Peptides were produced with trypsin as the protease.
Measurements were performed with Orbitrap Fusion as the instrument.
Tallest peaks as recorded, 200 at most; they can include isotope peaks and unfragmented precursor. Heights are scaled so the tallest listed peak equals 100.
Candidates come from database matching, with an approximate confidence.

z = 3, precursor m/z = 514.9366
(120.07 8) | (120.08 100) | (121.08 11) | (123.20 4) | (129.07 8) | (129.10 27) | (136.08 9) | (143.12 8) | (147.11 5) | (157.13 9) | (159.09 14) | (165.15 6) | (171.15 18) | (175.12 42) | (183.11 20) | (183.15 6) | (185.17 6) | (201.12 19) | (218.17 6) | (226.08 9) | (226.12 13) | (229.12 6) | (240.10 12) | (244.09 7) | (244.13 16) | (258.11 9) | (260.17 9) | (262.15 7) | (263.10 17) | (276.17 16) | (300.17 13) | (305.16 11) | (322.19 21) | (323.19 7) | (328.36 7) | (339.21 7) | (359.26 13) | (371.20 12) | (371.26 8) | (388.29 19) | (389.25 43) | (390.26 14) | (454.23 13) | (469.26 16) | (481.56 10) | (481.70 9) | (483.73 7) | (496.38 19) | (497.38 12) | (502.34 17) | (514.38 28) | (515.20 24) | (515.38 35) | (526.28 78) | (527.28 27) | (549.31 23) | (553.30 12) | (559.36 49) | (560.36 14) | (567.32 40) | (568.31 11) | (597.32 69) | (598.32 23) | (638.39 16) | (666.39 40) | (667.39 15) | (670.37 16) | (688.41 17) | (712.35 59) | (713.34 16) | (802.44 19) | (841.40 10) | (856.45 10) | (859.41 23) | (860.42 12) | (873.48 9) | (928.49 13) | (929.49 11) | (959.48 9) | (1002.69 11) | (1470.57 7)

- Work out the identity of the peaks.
  * 175.12 = y1+
* 322.19 = y2+
* 469.26 = y3+
* 526.28 = y4+
* 597.32 = y5+
* 712.35 = y6+
* 859.41 = y7+
* 229.12 = b2+
* 305.16 = y2-NH3+
* 841.40 = y7-H2O+
* 454.23 = b4-H2O+
* 567.32 = b5-H2O+
* 666.39 = b6-H2O+
* 928.49 = b8-H2O+
* 201.12 = a2+
* 129.07 = int AG
* 244.09 = int DAG
* 244.13 = int DK
* 263.10 = int FD
* 120.08 = Imm-F
* 121.08 = Imm-F 13C
* 323.19 = y2+ 13C
* 527.28 = y4+ 13C
* 598.32 = y5+ 13C
* 667.39 = b6-H2O+ 13C
* 713.34 = y6+ 13C
* 860.42 = y7+ 13C
* 929.49 = b8-H2O+ 13C

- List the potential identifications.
  #1 EVDKIVFDAGFFR - near certain